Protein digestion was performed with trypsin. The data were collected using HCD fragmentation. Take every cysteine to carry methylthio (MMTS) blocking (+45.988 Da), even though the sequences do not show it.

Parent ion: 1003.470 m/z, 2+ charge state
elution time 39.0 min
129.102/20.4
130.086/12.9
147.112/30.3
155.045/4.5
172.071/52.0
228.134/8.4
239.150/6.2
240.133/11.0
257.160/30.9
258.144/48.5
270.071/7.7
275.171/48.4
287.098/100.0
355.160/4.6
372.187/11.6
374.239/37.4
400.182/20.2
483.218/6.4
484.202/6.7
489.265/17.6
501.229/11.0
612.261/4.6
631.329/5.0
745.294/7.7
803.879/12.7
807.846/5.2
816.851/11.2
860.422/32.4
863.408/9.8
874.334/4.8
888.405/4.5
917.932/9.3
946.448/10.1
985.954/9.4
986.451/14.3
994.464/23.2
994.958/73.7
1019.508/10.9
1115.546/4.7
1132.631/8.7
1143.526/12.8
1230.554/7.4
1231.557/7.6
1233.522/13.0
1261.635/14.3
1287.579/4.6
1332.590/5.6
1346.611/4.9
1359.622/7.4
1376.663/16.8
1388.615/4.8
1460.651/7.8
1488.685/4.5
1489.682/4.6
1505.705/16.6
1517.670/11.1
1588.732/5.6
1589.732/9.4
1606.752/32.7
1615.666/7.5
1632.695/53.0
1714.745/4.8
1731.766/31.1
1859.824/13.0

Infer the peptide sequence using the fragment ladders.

Precursor at m/z 1003.470 and 2+, hence neutral mass 2004.925 Da.

Series: y; read from: C-terminus; start: water plus a proton (19.018):
y1 147.112: +128.094 = K
y2 275.171: +128.059 = Q
y3 374.239: +99.068 = V
y4 489.265: +115.026 = D
y ion 863.408: +374.143 = an unassigned stretch
y ion 1019.508: +156.100 = R
y ion 1261.635: +242.127 = a gap that could be E + L/I, or K + N
y ion 1376.663: +115.028 = D
y ion 1505.705: +129.042 = E
y ion 1606.752: +101.047 = T
Between the last y ion and the whole peptide (MH+): 399.18 = an unassigned stretch

b ladder (N-terminus first), start = proton (1.007):
b2 172.071: +171.064 = a gap that could be G + N
b3 287.098: +115.027 = D
b4 400.182: +113.084 = L/I
b5 501.229: +101.047 = T
b7 745.294: +244.065 = a gap that could be D + E
b8 874.334: +129.040 = E
b10 1143.526: +269.192 = a gap that could be L/I + R
b11 1230.554: +87.028 = S
b12 1287.579: +57.025 = G
b13 1388.615: +101.036 = T
b14 1517.670: +129.055 = E
b15 1632.695: +115.025 = D
b16 1731.766: +99.071 = V
b17 1859.824: +128.058 = Q
The whole peptide (MH+ - H2O) lies 128.10 above the last b ion, matching K

Given the precursor mass, the b ion at 874.334 and the y ion at 1019.508 break bonds that are 113.10 apart: L/I

The steps fix {171.064}DLTEDELRSGTEDVQK, where a mass stands for residues that they leave open. L stands for leucine or isoleucine, which have the same mass.

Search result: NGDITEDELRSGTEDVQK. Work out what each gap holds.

Gap 171.064 -> NG (171.064)
The peptide's calculated mass is 2004.924 Da.

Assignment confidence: confident, 99%
Fragment matches: 129.102 is y1-H2O+ | 130.086 is y1-NH3+ | 147.112 is y1+ | 155.045 is b2-NH3+ | 172.071 is b2+ | 228.134 is internal-VQ | 257.160 is y2-H2O+ | 258.144 is y2-NH3+ | 270.071 is b3-NH3+ | 275.171 is y2+ | 287.098 is b3+ | 372.187 is a4+ | 374.239 is y3+ | 400.182 is b4+ | 483.218 is b5-H2O+ | 484.202 is b5-NH3+ | 489.265 is y4+ | 501.229 is b5+ | 612.261 is b6-H2O+ | 745.294 is b7+ | 803.879 is y14++ | 807.846 is b15-H2O++ | 816.851 is b15++ | 860.422 is y15++ | 863.408 is y8+ | 874.334 is b8+ | 917.932 is y16++ | 946.448 is y17++ | 994.464 is precursor-H2O++ | 994.958 is precursor-NH3++ | 1019.508 is y9+ | 1143.526 is b10+ | 1230.554 is b11+ | 1231.557 is b11+ isotope | 1261.635 is y11+ | 1287.579 is b12+ | 1376.663 is y12+ | 1388.615 is b13+ | 1488.685 is y13-NH3+ | 1489.682 is a14+ | 1505.705 is y13+ | 1517.670 is b14+ | 1588.732 is y14-H2O+ | 1589.732 is y14-NH3+ | 1606.752 is y14+ | 1615.666 is b15-NH3+ | 1632.695 is b15+ | 1714.745 is b16-NH3+ | 1731.766 is b16+ | 1859.824 is b17+